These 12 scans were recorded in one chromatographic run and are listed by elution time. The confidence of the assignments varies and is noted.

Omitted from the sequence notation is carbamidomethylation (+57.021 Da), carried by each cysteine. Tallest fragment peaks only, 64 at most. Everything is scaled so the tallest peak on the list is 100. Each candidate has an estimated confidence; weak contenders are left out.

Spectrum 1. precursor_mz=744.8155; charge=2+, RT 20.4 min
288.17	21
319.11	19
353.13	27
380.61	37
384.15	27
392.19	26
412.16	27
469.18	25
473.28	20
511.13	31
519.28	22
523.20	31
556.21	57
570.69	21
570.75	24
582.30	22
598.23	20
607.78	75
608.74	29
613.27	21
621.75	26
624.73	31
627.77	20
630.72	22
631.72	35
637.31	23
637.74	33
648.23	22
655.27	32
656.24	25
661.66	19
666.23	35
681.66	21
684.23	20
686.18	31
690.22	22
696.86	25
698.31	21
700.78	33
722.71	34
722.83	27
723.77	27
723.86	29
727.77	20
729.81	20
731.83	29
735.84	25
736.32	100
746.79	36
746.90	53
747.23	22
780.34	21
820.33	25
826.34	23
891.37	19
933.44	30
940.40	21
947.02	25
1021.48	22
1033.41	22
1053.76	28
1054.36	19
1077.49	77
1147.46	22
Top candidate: [Gln->pyro-Glu]-QYHGSGGVAMDVER
Match confidence: fairly confident, 90%
Elemental formula: C62H93N19O22S; Calculated mass: 1487.6463 Da; Residues whose order the peaks leave open: Q1-Y2, G6-R14
Marked peaks:
m/z 933.44: y9
m/z 1077.49: y11
m/z 607.78: y12^2
m/z 412.16: b3
m/z 469.18: b4
m/z 556.21: b5
m/z 735.84: p-H2O^2
m/z 736.32: p-NH3^2

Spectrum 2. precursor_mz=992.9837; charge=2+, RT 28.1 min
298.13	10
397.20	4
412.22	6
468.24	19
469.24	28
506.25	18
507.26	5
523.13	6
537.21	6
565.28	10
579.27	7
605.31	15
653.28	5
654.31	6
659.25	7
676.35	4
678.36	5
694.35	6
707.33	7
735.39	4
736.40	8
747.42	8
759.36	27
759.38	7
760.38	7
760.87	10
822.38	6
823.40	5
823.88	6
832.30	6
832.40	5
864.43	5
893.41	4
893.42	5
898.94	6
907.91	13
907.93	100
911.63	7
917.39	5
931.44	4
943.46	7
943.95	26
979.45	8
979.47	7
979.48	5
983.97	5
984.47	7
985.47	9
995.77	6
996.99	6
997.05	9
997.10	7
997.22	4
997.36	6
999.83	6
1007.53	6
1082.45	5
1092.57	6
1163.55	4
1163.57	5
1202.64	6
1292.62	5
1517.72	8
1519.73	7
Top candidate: VAPAEPQEALDSTAVGGSASK
Match confidence: confident, 99%
Elemental formula: C83H137N23O33; Calculated mass: 1983.9749 Da; Residues whose order the peaks leave open: P3-A4, S12-T13, G16-K21
Marked peaks:
m/z 506.25: y6
m/z 605.31: y7
m/z 676.35: y8
m/z 864.43: y10
m/z 979.47: y11
m/z 1092.57: y12
m/z 1163.57: y13
m/z 1292.62: y14
m/z 1517.72: y16
m/z 759.38: y16^2
m/z 823.88: y17^2
m/z 907.93: y19^2
m/z 943.46: y20^2
m/z 468.24: b5
m/z 565.28: b6
m/z 822.38: b8
m/z 893.42: b9
m/z 760.38: y9-NH3
m/z 898.94: y19-H2O^2
m/z 1519.73: b16-NH3
m/z 983.97: p-H2O^2
m/z 984.47: p-NH3^2
m/z 298.13: int PAE

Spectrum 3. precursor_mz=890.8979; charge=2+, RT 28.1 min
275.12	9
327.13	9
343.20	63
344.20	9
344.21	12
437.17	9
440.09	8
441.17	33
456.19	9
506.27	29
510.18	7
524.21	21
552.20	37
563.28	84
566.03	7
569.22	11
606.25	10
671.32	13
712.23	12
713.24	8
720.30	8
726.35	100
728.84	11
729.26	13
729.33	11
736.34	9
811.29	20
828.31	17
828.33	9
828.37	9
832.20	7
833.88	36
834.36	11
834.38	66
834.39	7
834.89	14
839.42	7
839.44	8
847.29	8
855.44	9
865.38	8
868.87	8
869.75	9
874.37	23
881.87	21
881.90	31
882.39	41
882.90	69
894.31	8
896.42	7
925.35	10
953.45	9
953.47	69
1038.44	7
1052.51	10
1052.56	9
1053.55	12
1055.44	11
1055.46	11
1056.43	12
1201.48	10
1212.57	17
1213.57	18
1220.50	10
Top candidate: NPDNQCVNIYGYPAR
Match confidence: confident, 99%
Elemental formula: C76H113N23O25S; Calculated mass: 1779.7999 Da; Residues whose order the peaks leave open: P2-D3, P13-R15
Marked peaks:
m/z 343.20: y3
m/z 506.27: y4
m/z 563.28: y5
m/z 726.35: y6
m/z 839.44: y7
m/z 953.47: y8
m/z 1052.56: y9
m/z 1212.57: y10
m/z 833.88: y14^2
m/z 327.13: b3
m/z 441.17: b4
m/z 569.22: b5
m/z 729.26: b6
m/z 828.33: b7
m/z 1055.46: b9
m/z 552.20: b5-NH3
m/z 712.23: b6-NH3
m/z 811.29: b7-NH3
m/z 925.35: b8-NH3
m/z 1038.44: b9-NH3
m/z 1201.48: b10-NH3
m/z 881.90: p-H2O^2
m/z 882.39: p-NH3^2
m/z 834.38: y14^2+i
m/z 1213.57: y10+i

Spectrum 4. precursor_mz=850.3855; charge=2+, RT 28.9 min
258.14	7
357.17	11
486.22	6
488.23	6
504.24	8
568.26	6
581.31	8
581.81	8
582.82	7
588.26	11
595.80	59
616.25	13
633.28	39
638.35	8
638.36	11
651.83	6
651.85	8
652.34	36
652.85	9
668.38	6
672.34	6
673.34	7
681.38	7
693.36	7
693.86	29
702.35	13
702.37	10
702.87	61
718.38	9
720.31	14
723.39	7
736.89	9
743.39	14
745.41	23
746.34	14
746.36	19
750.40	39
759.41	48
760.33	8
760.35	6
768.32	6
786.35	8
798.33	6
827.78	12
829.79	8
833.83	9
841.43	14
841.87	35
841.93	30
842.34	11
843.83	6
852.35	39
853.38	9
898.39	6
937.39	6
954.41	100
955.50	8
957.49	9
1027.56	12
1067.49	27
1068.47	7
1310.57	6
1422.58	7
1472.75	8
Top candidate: FLENEIGNNTEYEK
Match confidence: fairly confident, 90%
Elemental formula: C74H110N18O28; Calculated mass: 1698.7737 Da; Residues whose order the peaks leave open: F1-L2, G7-T10, E11-K14
Marked peaks:
m/z 568.26: y4
m/z 954.41: y8
m/z 1067.49: y9
m/z 1310.57: y11
m/z 720.31: y12^2
m/z 504.24: b4
m/z 633.28: b5
m/z 746.36: b6
m/z 258.14: y2-H2O
m/z 937.39: y8-NH3
m/z 1422.58: y12-NH3
m/z 616.25: b5-NH3
m/z 786.35: b7-NH3
m/z 841.87: p-NH3^2
m/z 357.17: int LEN

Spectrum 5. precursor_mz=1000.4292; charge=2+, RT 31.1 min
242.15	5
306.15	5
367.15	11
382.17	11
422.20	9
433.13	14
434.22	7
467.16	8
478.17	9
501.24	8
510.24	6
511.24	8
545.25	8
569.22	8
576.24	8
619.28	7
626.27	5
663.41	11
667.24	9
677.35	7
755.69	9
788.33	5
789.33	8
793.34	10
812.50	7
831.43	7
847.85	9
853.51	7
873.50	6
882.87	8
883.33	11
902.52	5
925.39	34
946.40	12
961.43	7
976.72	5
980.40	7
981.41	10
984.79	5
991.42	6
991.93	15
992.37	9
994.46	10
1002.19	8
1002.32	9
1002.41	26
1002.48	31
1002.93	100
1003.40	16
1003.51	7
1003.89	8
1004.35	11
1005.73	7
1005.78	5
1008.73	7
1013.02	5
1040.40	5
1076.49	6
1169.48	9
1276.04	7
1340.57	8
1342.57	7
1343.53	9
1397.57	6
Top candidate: LSSEQLSSQDHYDFGMR
Match confidence: fairly confident, 90%
Elemental formula: C84H126N24O31S; Calculated mass: 1998.8742 Da; Residues whose order the peaks leave open: L1-Q5, L6-D10, Y12-D13, F14-G15, M16-R17
Marked peaks:
m/z 306.15: y2
m/z 510.24: y4
m/z 788.33: y6
m/z 925.39: y7
m/z 545.25: b5
m/z 847.85: b15^2
m/z 991.42: p-H2O^2
m/z 991.93: p-NH3^2

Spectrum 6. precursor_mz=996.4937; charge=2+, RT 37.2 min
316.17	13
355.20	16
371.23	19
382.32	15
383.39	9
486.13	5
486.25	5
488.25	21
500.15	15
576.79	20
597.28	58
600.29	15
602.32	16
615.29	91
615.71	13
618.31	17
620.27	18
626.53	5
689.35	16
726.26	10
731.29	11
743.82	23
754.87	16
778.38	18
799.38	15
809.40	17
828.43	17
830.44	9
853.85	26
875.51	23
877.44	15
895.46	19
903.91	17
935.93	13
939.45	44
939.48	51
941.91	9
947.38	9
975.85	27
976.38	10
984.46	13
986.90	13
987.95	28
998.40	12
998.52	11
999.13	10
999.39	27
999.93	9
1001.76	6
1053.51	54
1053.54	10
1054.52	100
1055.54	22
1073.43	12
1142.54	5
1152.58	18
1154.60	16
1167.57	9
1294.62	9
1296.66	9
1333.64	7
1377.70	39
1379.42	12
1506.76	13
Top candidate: SPTISEPQVPQPENEALR
Match confidence: fairly confident, 90%
Elemental formula: C85H138N24O31; Calculated mass: 1990.9960 Da; Residues whose order the peaks leave open: S1-S5, P7-Q8, P10-Q11, P12-E13, N14-R18
Marked peaks:
m/z 602.32: y5
m/z 828.43: y7
m/z 1053.54: y9
m/z 1152.58: y10
m/z 576.79: y10^2
m/z 1377.70: y12
m/z 689.35: y12^2
m/z 1506.76: y13
m/z 486.25: b5
m/z 615.29: b6
m/z 939.48: b9
m/z 939.45: y8-NH3
m/z 895.46: y16-H2O^2
m/z 597.28: b6-H2O

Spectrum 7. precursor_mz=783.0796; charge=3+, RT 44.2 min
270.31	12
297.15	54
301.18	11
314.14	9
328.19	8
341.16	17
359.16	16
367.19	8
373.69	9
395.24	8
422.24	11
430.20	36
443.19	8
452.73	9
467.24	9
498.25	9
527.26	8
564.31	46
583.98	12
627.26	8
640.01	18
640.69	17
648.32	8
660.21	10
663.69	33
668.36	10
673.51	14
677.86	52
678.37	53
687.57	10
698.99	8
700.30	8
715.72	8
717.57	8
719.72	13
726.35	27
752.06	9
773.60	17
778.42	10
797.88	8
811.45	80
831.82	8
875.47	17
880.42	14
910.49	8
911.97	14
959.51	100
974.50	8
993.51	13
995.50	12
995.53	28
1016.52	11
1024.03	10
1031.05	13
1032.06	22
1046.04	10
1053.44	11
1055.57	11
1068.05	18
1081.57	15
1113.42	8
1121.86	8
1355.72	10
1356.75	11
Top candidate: WTAAPAQPGLPGPATYKPELPGK
Match confidence: fairly confident, 90%
Elemental formula: C110H167N27O30; Calculated mass: 2346.2372 Da; Residues whose order the peaks leave open: W1-A3, P8-G9, P11-L20, P21-K23
Marked peaks:
m/z 301.18: y3
m/z 677.86: y13^2
m/z 811.45: y16^2
m/z 875.47: y17^2
m/z 959.51: y19^2
m/z 663.69: y20^3
m/z 359.16: b3
m/z 430.20: b4
m/z 527.26: b5
m/z 726.35: b7
m/z 880.42: b9
m/z 993.51: b10
m/z 1024.03: b20^2
m/z 422.24: int PGLPG
m/z 564.31: int PAQPGL
m/z 678.37: y13^2+i

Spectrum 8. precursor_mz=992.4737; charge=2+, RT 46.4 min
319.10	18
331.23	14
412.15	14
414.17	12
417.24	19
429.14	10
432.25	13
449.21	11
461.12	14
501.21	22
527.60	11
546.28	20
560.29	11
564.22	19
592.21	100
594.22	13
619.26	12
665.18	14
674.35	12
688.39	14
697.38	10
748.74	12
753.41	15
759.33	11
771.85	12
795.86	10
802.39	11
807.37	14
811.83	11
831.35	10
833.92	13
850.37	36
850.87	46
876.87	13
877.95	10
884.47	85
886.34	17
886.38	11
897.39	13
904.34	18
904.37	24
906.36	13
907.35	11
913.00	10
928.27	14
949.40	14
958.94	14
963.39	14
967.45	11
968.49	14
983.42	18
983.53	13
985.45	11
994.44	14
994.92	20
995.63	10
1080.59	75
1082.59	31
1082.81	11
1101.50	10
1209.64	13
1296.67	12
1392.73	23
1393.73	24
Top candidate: CASCLPSQPVPIQELER
Match confidence: confident, 99%
Elemental formula: C83H138N24O28S2; Calculated mass: 1982.9554 Da; Residues whose order the peaks leave open: C1-S3, P6-Q8, P11-I12, L15-R17
Marked peaks:
m/z 417.24: y3
m/z 546.28: y4
m/z 674.35: y5
m/z 884.47: y7
m/z 983.53: y8
m/z 1080.59: y9
m/z 1392.73: y12
m/z 753.41: y13^2
m/z 319.10: b3
m/z 592.21: b5
m/z 904.37: b8
m/z 461.12: b4-H2O
m/z 886.34: b8-H2O
m/z 564.22: a5
m/z 1393.73: y12+i

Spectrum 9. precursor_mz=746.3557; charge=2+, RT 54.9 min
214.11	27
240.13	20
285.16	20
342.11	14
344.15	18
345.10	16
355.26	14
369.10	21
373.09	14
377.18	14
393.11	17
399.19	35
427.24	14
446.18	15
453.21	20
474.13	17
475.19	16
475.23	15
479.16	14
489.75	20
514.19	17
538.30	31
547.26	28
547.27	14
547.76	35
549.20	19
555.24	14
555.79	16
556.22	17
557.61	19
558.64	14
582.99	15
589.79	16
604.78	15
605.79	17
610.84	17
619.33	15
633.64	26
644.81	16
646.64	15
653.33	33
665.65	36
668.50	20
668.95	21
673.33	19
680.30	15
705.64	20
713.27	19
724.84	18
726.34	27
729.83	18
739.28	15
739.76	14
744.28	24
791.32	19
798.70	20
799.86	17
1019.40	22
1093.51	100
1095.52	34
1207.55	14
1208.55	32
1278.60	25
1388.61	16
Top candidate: NVANPDDLDFMLK
Match confidence: fairly confident, 90%
Elemental formula: C65H102N16O22S; Calculated mass: 1490.7075 Da; Residues whose order the peaks leave open: N1-V2, P5-L8, F10-K13
Marked peaks:
m/z 538.30: y4
m/z 653.33: y5
m/z 1093.51: y9
m/z 547.27: y9^2
m/z 1207.55: y10
m/z 1278.60: y11
m/z 285.16: b3
m/z 399.19: b4
m/z 556.22: int PDDLD

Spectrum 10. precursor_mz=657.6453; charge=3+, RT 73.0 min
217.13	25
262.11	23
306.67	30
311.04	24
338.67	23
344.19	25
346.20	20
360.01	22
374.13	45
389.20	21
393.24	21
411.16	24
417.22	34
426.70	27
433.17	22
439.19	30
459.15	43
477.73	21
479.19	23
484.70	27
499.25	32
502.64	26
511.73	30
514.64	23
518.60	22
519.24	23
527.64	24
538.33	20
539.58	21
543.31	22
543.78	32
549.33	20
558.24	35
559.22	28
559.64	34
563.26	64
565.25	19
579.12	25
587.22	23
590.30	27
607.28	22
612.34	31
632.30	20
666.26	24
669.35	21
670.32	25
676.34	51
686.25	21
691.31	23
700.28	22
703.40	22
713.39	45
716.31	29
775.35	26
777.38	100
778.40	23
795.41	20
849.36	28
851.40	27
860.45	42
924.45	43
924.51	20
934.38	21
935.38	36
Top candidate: FNEPLDMSLFTLM[Oxidation]GSPR
Match confidence: fairly confident, 90%
Elemental formula: C87H135N21O27S2; Calculated mass: 1969.9278 Da; Residues whose order the peaks leave open: F1-N2, E3-D6, M7-S8, M13-R17
Marked peaks:
m/z 563.26: y5
m/z 676.34: y6
m/z 338.67: y6^2
m/z 777.38: y7
m/z 389.20: y7^2
m/z 924.45: y8
m/z 262.11: b2
m/z 716.31: b6
m/z 934.38: b8
m/z 612.34: y6-CH4SO
m/z 306.67: y6-CH4SO^2
m/z 713.39: y7-CH4SO
m/z 860.45: y8-CH4SO
m/z 374.13: b3-NH3

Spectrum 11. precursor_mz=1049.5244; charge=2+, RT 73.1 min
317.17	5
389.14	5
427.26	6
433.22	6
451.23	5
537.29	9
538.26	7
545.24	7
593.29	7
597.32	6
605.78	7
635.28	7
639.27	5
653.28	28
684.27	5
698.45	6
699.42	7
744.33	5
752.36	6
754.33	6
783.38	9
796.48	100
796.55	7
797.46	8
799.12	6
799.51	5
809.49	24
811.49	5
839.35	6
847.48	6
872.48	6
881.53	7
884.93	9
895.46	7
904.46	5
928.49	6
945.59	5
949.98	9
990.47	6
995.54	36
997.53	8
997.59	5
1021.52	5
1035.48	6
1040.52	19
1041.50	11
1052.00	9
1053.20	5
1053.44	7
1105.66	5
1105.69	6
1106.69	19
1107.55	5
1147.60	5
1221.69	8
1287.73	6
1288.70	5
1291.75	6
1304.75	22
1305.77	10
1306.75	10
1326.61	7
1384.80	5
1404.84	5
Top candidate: EALHSDWLPFELLASGGQK
Match confidence: tentative, 60%
Marked peaks:
m/z 451.23: b4
m/z 538.26: b5
m/z 653.28: b6
m/z 839.35: b7
m/z 433.22: b4-H2O
m/z 635.28: b6-H2O
m/z 1040.52: p-H2O^2

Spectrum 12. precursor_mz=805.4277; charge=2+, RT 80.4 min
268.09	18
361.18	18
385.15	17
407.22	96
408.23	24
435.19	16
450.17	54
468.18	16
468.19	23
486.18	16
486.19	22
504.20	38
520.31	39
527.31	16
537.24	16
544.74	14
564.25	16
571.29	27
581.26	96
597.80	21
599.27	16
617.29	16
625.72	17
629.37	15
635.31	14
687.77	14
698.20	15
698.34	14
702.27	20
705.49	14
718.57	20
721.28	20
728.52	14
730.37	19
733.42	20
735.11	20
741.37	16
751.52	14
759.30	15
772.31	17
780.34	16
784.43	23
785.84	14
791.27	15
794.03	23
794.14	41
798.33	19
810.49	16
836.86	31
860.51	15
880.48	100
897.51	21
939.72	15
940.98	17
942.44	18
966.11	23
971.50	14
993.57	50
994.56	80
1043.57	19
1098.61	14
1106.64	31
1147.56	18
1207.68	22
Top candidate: EWSTILFNVLPYK
Match confidence: fairly confident, 90%
Elemental formula: C79H116N16O20; Calculated mass: 1608.8552 Da; Residues whose order the peaks leave open: E1-S3, N8-V9, L10-K13
Marked peaks:
m/z 520.31: y4
m/z 733.42: y6
m/z 880.48: y7
m/z 993.57: y8
m/z 1106.64: y9
m/z 1207.68: y10
m/z 504.20: b4
m/z 617.29: b5
m/z 730.37: b6
m/z 385.15: b3-H2O
m/z 486.19: b4-H2O
m/z 599.27: b5-H2O

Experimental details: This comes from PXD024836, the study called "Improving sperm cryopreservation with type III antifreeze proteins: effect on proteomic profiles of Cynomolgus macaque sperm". Recorded for this sample: organism: Macaca fascicularis; material: sperm. Proteolysis was carried out with trypsin. Tandem mass spectra were obtained on timsTOF Pro.